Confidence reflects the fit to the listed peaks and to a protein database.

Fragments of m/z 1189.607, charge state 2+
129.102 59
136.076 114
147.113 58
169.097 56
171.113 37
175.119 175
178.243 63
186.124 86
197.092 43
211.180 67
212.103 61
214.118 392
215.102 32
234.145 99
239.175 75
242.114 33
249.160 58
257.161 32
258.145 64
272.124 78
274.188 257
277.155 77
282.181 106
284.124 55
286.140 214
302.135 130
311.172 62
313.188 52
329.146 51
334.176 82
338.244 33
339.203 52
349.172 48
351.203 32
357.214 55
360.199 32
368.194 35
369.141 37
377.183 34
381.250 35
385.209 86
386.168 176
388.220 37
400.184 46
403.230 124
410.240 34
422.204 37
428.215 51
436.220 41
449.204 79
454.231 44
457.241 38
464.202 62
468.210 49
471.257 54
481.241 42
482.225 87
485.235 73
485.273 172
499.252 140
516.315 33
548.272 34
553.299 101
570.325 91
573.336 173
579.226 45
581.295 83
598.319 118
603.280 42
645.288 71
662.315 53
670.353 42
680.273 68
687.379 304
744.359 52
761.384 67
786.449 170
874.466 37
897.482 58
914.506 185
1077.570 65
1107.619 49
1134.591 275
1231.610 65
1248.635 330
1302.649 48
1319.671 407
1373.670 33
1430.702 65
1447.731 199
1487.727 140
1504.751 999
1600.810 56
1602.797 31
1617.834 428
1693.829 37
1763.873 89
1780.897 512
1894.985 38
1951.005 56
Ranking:
1. VNVDGIYLGQANGYQVNGLEVR: confident
Theoretical neutral mass: 2377.2026 Da | Explained intensity: 73% | Backbone bonds with an ion: 20 of 21 | Order not shown by the fragments: V1-N2
Assignments:
- y14+, 1504.751
- y16+, 1780.897
- y15+, 1617.834
- y12+, 1319.671
- b2+, 214.118
- y11+, 1248.635
- y6+, 687.379
- y10+, 1134.591
- y2+, 274.188
- internal-DGI, 286.140
- y13+, 1447.731
- y8+, 914.506
- internal-NVDG, 386.168
- y1+, 175.119
- y5+, 573.336
- y7+, 786.449
- y14-NH3+, 1487.727
- y3+, 403.230
- b6+, 598.319
- imm. Y, 136.076
- a6+, 570.325
- y16-NH3+, 1763.873
- internal-VDGI, 385.209
- a2+, 186.124
- b6-NH3+, 581.295
- internal-GIY, 334.176
- internal-DGIY, 449.204
- internal-VDG, 272.124
- internal-IY, 277.155
- b5+, 485.235
- b7+, 761.384
- y9+, 1077.570
- y11-NH3+, 1231.610
- y13-NH3+, 1430.702
- y8-NH3+, 897.482
- internal-IY-CO, 249.160
- y18+, 1951.005
- y15-NH3+, 1600.810
- b3+, 313.188
- b7-NH3+, 744.359
- internal-NVD, 329.146
- b4+, 428.215
- b5-NH3+, 468.210
- y12-NH3+, 1302.649
- b2-NH3+, 197.092
- y6-NH3+, 670.353
- a5+, 457.241
- internal-GI, 171.113
- b8+, 874.466
- y4+, 516.315
- y2-NH3+, 257.161
- internal-VD, 215.102

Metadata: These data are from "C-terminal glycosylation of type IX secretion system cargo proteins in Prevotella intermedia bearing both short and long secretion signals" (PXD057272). This one is from Prevotella intermedia ATCC 25611 = DSM 20706. Sample details: strain: ATCC 25611; medium: brain-heart infusion and tryptic soy broth with hemin, vitamin K and cysteine; time: 24 h growth. For digestion, trypsin was used. The mass spectrometer used for acquisition was Orbitrap Fusion Lumos.